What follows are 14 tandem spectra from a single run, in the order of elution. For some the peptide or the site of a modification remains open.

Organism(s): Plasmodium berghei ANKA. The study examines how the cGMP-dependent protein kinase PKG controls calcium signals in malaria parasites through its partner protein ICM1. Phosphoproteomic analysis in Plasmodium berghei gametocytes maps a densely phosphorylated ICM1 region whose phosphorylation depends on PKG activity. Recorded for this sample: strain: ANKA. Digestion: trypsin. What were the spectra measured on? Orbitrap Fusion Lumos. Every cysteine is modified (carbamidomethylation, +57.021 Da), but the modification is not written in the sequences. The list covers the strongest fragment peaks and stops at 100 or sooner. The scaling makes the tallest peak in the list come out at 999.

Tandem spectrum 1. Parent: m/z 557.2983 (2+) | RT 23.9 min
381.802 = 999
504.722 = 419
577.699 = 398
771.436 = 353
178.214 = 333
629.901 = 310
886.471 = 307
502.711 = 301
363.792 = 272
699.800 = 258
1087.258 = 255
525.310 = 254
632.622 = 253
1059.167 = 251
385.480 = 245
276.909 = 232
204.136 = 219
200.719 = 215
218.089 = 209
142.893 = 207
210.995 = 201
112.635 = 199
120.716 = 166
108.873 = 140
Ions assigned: 204.136 -> y2 +GK, 771.436 -> y7, 886.471 -> y8 +D
Interpretation: INDPNKIDGK (medium, 75%)

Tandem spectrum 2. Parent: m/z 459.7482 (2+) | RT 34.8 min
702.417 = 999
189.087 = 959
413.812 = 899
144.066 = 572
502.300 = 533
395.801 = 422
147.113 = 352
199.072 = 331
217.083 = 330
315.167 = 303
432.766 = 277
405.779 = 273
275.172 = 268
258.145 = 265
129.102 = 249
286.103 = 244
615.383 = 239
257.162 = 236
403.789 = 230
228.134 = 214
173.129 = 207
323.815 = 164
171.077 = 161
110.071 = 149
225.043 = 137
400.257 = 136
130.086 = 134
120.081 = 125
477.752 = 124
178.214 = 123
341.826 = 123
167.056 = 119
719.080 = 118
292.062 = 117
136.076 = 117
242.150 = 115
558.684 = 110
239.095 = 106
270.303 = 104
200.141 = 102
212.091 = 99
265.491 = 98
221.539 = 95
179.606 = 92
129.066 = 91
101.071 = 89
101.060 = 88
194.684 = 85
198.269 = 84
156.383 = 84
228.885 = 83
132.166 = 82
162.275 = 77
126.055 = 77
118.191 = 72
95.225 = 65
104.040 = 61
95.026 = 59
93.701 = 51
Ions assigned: 147.113 -> y1 +K, 275.172 -> y2 +Q, 502.300 -> y4 +NI, 615.383 -> y5 +I, 702.417 -> y6 +S, 217.083 -> b2 +DT, 129.102 -> y1-H2O, 130.086 -> y1-NH3, 257.162 -> y2-H2O, 258.145 -> y2-NH3, 199.072 -> b2-H2O, 286.103 -> b3-H2O, 189.087 -> a2, 315.167 -> int(SIN), 101.071 -> immonium Q
Interpretation: DTSINIQK (fairly high, 90%)
Formula: C38H67N11O15 | Matched intensity: 45% | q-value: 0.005 | Stretches of unproven order: D1-T2, N5-I6

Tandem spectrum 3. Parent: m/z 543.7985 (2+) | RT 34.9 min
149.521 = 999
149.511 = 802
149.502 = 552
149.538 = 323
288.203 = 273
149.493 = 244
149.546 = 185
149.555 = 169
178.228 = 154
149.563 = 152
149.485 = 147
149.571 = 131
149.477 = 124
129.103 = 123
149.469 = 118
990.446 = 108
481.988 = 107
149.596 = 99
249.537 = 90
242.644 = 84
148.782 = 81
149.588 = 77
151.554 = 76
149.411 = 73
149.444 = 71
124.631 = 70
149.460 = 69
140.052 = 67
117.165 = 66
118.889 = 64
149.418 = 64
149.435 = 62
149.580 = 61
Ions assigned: no ion series assigned
Interpretation: unknown

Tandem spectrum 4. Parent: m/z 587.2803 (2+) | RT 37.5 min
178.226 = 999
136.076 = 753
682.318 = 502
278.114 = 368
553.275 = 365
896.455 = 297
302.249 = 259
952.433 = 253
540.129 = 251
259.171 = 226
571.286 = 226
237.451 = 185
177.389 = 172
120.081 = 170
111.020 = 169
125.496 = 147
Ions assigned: 553.275 -> y4, 682.318 -> y5 +E, 896.455 -> y7 +TL, 278.114 -> b2 +YN, 136.076 -> immonium Y
Interpretation: YNTLETNYR (medium, 80%)

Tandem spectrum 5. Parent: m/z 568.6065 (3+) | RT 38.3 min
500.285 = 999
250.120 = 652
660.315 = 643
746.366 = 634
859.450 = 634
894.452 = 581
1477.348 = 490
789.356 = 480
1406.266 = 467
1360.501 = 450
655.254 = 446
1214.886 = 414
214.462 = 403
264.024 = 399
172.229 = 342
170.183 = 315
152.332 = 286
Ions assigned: 500.285 -> b4, 660.315 -> b5 +C, 789.356 -> b6 +E
Interpretation: IRTECENTLNYYK (medium, 65%)

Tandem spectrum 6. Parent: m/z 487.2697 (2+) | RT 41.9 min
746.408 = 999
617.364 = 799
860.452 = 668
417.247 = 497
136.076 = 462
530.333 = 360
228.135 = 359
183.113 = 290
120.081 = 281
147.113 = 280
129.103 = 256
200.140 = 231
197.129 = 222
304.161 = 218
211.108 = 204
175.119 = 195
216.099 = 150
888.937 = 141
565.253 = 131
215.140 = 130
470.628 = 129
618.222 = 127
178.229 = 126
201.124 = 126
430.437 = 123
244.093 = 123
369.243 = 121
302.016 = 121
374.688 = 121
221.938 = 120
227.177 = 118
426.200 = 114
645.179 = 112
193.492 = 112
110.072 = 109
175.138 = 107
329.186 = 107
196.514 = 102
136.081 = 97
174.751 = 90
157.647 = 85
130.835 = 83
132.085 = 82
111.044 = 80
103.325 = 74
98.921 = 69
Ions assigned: 175.119 -> y1 +R, 304.161 -> y2 +E, 417.247 -> y3 +I, 530.333 -> y4 +I, 617.364 -> y5 +S, 746.408 -> y6 +E, 860.452 -> y7 +N, 228.135 -> b2 +LN, 211.108 -> b2-NH3, 426.200 -> b4-H2O, 200.140 -> a2, 329.186 -> a3, 183.113 -> int(SI-H2O), 201.124 -> int(SI), 216.099 -> int(NE-CO), 227.177 -> int(II), 244.093 -> int(NE)
Interpretation: LNESIIER (high, 99%)
Formula: C41H72N12O15 | Matched intensity: 58% | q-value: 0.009 | Stretches of unproven order: none

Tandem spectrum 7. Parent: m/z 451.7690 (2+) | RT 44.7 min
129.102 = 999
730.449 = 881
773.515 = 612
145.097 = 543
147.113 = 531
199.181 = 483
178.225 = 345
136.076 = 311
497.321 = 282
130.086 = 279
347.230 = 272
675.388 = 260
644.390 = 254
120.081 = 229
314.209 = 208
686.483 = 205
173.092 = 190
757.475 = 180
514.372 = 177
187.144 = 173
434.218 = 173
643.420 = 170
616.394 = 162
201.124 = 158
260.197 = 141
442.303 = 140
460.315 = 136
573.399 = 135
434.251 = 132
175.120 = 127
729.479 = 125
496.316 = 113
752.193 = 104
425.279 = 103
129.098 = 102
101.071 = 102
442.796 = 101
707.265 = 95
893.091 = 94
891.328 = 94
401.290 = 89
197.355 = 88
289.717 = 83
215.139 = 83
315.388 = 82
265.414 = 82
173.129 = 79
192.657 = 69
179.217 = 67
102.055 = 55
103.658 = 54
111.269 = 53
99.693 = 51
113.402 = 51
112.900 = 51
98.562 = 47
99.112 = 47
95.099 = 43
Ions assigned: 175.120 -> y1 +R, 401.290 -> y3 +IL, 514.372 -> y4 +I, 643.420 -> y5 +E, 730.449 -> y6 +S, 173.092 -> b2 +TA, 145.097 -> a2, 102.055 -> immonium E
Interpretation: TASEIILR (fairly high, 85%)
Formula: C39H71N11O13 | Matched intensity: 20% | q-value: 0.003 | Stretches of unproven order: T1-A2

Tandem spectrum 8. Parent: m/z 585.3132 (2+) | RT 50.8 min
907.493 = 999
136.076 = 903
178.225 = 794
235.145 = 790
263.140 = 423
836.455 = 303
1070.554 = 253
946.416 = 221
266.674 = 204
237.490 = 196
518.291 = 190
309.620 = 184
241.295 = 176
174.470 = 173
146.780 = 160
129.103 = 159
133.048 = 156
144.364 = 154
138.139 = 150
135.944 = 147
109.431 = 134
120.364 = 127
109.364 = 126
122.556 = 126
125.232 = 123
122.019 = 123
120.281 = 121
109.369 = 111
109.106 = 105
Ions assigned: 836.455 -> y7, 907.493 -> y8 +A, 1070.554 -> y9 +Y, 263.140 -> b2 +VY, 129.103 -> y1-H2O, 235.145 -> a2, 136.076 -> immonium Y
Interpretation: VYAENYGLLK (medium, 75%)

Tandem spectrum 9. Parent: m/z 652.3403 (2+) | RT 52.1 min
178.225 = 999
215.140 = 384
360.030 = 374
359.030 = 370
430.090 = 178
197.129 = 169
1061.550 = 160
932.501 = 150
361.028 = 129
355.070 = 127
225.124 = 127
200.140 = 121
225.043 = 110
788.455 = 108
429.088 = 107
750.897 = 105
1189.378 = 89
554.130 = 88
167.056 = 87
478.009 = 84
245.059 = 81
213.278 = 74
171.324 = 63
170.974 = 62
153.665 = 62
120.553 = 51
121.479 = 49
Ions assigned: 788.455 -> y7, 932.501 -> y9 +GS, 1061.550 -> y10 +E, 225.124 -> b2-H2O, 215.140 -> a2
Interpretation: EIEGSDVLNISK (fairly high, 90%)
Formula: C55H94N14O22 | Matched intensity: 21% | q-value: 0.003 | Stretches of unproven order: E1-I2, G4-S5, D6-K12

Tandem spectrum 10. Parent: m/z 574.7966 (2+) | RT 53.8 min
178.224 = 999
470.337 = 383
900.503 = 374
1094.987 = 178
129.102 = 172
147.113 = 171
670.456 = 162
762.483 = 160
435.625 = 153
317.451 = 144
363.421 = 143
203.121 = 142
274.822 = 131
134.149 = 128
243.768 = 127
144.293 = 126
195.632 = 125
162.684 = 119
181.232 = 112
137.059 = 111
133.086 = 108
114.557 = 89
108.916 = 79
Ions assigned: 147.113 -> y1 +K, 470.337 -> y4 +PLI, 670.456 -> y6 +SL, 900.503 -> y8 +DD, 129.102 -> y1-H2O
Interpretation: TM[+15.9949]DDSLPLIK (fairly high, 90%)
Formula: C49H85N11O18S | Matched intensity: 28% | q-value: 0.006 | Stretches of unproven order: T1-M2, S5-L6, P7-I9

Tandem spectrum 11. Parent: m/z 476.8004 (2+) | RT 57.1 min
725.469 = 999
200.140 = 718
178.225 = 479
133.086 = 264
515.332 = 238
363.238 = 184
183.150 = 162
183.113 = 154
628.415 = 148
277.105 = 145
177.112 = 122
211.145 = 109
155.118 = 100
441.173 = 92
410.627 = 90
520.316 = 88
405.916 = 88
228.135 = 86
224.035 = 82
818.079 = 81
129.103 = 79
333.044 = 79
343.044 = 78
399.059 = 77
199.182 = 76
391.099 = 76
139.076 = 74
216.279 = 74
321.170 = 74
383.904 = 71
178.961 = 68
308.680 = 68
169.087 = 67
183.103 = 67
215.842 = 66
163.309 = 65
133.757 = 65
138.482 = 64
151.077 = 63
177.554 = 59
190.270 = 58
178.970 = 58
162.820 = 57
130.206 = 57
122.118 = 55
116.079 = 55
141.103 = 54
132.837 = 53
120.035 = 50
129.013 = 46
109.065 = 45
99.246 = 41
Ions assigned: 515.332 -> y4, 628.415 -> y5 +L, 725.469 -> y6 +P, 363.238 -> y6++, 228.135 -> b2 +NI, 200.140 -> a2
Interpretation: NIPLIQVR (low, 45%)

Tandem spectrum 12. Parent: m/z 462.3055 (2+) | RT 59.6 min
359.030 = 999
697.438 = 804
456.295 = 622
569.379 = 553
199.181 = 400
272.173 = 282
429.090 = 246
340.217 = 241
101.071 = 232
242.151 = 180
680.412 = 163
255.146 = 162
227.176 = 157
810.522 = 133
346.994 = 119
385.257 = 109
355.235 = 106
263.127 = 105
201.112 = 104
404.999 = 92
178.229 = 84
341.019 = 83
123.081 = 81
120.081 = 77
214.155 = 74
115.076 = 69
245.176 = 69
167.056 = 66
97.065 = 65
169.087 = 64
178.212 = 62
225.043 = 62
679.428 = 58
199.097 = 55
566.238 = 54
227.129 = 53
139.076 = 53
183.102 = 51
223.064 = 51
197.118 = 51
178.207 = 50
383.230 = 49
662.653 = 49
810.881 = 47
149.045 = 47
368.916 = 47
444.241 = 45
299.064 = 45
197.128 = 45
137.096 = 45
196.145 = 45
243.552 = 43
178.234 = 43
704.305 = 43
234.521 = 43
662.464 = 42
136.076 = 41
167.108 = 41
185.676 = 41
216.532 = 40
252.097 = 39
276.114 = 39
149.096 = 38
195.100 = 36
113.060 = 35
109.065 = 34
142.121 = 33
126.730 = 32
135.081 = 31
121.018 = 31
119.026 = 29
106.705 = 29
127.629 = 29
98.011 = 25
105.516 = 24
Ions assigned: 272.173 -> y2 +PR, 385.257 -> y3 +I, 456.295 -> y4 +A, 569.379 -> y5 +I, 697.438 -> y6 +Q, 810.522 -> y7 +L, 227.176 -> b2 +IL, 355.235 -> b3 +Q, 255.146 -> y2-NH3, 680.412 -> y6-NH3, 199.181 -> a2, 214.155 -> int(LQ-CO), 242.151 -> int(LQ), 101.071 -> immonium Q
Interpretation: ILQIAIPR (high, 98%)
Formula: C43H78N12O10 | Matched intensity: 47% | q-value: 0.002 | Stretches of unproven order: P7-R8

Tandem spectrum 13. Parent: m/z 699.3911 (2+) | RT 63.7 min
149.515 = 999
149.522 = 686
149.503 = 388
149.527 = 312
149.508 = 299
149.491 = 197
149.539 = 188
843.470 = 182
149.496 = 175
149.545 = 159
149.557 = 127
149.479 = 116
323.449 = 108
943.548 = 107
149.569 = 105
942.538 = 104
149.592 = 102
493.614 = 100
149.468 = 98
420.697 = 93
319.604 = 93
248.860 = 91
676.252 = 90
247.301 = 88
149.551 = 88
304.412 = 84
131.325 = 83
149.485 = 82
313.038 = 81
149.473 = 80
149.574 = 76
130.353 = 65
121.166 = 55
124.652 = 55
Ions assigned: 843.470 -> y8, 942.538 -> y9 +V, 943.548 -> y9 isotope
Interpretation: IGPSTVVQAIAEGR (low, 60%)

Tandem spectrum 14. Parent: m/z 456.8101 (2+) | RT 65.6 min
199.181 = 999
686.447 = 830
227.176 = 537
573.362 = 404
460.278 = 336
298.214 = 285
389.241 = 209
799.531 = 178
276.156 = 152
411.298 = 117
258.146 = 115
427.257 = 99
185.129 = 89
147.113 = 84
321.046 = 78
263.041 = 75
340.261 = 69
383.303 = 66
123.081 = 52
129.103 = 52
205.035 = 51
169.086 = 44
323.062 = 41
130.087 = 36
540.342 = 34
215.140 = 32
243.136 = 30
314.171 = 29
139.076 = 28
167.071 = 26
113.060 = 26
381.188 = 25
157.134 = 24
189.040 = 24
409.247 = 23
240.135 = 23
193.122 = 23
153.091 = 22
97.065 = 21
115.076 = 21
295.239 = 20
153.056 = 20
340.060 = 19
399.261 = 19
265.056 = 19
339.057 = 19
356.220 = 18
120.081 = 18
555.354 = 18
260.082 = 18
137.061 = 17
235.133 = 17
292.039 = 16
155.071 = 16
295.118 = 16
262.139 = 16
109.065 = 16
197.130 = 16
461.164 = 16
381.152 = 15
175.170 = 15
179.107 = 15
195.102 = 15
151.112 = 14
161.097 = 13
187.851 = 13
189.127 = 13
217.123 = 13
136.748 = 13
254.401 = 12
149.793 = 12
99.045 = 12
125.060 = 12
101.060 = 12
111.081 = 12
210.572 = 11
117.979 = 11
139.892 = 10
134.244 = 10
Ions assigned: 147.113 -> y1 +K, 276.156 -> y2 +E, 389.241 -> y3 +L, 460.278 -> y4 +A, 573.362 -> y5 +L, 686.447 -> y6 +I, 799.531 -> y7 +L, 227.176 -> b2 +LL, 340.261 -> b3 +I, 129.103 -> y1-H2O, 130.087 -> y1-NH3, 258.146 -> y2-H2O, 555.354 -> y5-H2O, 199.181 -> a2, 157.134 -> int(LA-CO), 185.129 -> int(LA), 215.140 -> int(LE-CO), 243.136 -> int(LE), 298.214 -> int(ILA), 314.171 -> int(ALE), 411.298 -> int(LILA), 427.257 -> int(LALE)
Interpretation: LLILALEK (high, 98%)
Formula: C44H81N9O11 | Matched intensity: 79% | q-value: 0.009 | Stretches of unproven order: none